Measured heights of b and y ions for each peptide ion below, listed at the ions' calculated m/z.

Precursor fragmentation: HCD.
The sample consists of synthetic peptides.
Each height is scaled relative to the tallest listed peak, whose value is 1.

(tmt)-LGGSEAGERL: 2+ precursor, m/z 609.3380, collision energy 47
132.102; 0.120 = y1
288.203; 0.450 = y2
343.254; 0.520 = b1
400.276; 0.230 = b2
457.297; 0.300 = b3
474.267; 0.090 = y4
543.791; 0.060 = b9++
544.329; 0.510 = b4
545.304; 0.480 = y5
673.372; 1.000 = b5
744.409; 0.300 = b6
801.430; 0.480 = b7
875.422; 0.430 = y9

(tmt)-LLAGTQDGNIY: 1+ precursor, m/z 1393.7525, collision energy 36
343.254; 1.000 = b1
456.338; 0.910 = b2
527.375; 0.550 = b3
584.397; 0.370 = b4
685.445; 0.220 = b5
813.503; 0.120 = b6
928.530; 0.380 = b7
985.552; 0.120 = b8
1099.594; 0.290 = b9
1212.679; 0.020 = b10

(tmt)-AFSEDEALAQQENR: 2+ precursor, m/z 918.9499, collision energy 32
175.119; 0.417 = y1
289.162; 0.583 = y2
301.207; 1.000 = b1
418.204; 0.083 = y3
448.276; 0.500 = b2
535.308; 0.250 = b3
546.263; 0.167 = y4
664.350; 0.250 = b4
674.322; 0.167 = y5
745.359; 0.333 = y6
779.377; 0.917 = b5
858.443; 0.167 = y7
908.420; 0.417 = b6
929.480; 0.333 = y8
979.457; 0.583 = b7
1058.522; 0.667 = y9
1092.541; 0.417 = b8
1163.578; 0.250 = b9
1173.549; 0.167 = y10
1291.637; 0.167 = b10
1302.592; 0.083 = y11
1389.624; 0.250 = y12
1536.693; 0.333 = y13
1662.781; 0.083 = b13

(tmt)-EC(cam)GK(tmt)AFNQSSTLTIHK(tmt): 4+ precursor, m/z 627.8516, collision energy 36
257.171; 0.647 = y2++
313.713; 0.118 = y3++
359.213; 0.078 = b1
364.237; 0.059 = y4++
376.276; 0.784 = y1
420.779; 0.039 = y5++
467.265; 0.157 = b4++
502.282; 0.020 = y11+++
502.784; 0.294 = b5++
513.335; 1.000 = y2
576.318; 0.373 = b6++
626.419; 0.235 = y3
633.339; 0.314 = b7++
697.369; 0.274 = b8++
727.466; 0.294 = y4
740.885; 0.216 = b9++
784.401; 0.333 = b10++
834.924; 0.431 = b11++
840.550; 0.059 = y5
891.466; 0.196 = b12++
941.598; 0.039 = y6
941.990; 0.157 = b13++
1115.662; 0.020 = y8

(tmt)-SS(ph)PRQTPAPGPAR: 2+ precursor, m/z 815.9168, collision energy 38
175.119; 0.300 = y1
317.202; 0.090 = b1
343.209; 0.030 = y3
484.201; 0.110 = b2
497.283; 0.220 = y5
567.779; 0.030 = b8++
574.320; 1.000 = y11++
665.373; 0.300 = y7
766.421; 0.420 = y8
894.479; 0.120 = y9
1147.633; 0.100 = y11

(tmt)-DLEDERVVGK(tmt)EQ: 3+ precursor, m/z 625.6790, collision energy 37
345.197; 0.080 = b1
458.281; 0.040 = b2
494.251; 0.060 = b6++
522.822; 0.110 = y7++
587.343; 1.000 = y8++
633.377; 0.010 = y3
644.857; 0.030 = y9++
690.398; 0.100 = y4
702.351; 0.570 = b4
709.378; 0.010 = y10++
765.920; 0.070 = y11++
789.467; 0.070 = y5
831.393; 0.030 = b5
888.535; 0.050 = y6